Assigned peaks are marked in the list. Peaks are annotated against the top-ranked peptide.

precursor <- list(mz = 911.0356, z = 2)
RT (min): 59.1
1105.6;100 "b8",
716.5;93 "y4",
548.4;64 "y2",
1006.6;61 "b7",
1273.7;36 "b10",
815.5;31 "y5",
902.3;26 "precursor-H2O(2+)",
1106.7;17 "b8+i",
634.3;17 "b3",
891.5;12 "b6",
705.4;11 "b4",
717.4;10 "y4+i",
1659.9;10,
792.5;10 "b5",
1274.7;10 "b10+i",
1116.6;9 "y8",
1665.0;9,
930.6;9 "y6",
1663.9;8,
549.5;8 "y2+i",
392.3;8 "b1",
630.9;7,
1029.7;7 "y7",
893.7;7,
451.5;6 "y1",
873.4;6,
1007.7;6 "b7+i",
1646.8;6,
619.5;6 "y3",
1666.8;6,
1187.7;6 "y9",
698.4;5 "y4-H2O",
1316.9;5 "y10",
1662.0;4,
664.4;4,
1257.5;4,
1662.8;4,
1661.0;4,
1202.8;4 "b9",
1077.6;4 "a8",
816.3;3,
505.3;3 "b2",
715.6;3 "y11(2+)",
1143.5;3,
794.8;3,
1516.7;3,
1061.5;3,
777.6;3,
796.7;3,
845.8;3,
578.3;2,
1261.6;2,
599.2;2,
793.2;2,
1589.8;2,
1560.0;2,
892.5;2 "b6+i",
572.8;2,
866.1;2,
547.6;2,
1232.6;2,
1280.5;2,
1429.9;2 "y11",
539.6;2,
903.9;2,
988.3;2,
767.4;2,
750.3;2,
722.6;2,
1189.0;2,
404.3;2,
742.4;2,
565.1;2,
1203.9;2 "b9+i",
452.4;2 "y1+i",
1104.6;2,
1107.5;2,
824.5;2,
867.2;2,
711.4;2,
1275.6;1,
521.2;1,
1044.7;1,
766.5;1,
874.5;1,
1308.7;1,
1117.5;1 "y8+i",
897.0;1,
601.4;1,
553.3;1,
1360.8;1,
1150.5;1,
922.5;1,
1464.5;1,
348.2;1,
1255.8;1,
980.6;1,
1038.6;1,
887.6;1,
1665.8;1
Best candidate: (tmtpro)-SIEASVDVPAPK(tmtpro)
Confidence: 0.99
Mods: a TMTpro tag on the N-terminus and a TMTpro tag on K12; Precursor mass error: +1.4 ppm; Bonds covered: 11 of 11; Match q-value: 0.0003; Source protein: Protein AHNAK2 (AHNAK2, Q8IVF2); Protein positions: 2006-2017; Precursor neutral mass: 1820.057 Da

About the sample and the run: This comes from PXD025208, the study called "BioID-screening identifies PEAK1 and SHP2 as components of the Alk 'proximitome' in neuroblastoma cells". The sample originates from Homo sapiens. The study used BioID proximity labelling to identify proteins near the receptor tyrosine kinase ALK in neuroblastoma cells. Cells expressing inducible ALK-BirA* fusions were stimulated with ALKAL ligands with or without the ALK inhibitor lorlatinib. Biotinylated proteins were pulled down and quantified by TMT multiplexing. Sample conditions: strain: neuroblastoma cell line expressing inducible ALK-BirA*; material: cells; extract: streptavidin pull-down of biotinylated proteins. The proteins had been digested by trypsin. Precursors were fragmented using CID; instrument: Orbitrap Fusion Lumos. Fragments were measured at unit resolution, so match them within 0.5 m/z.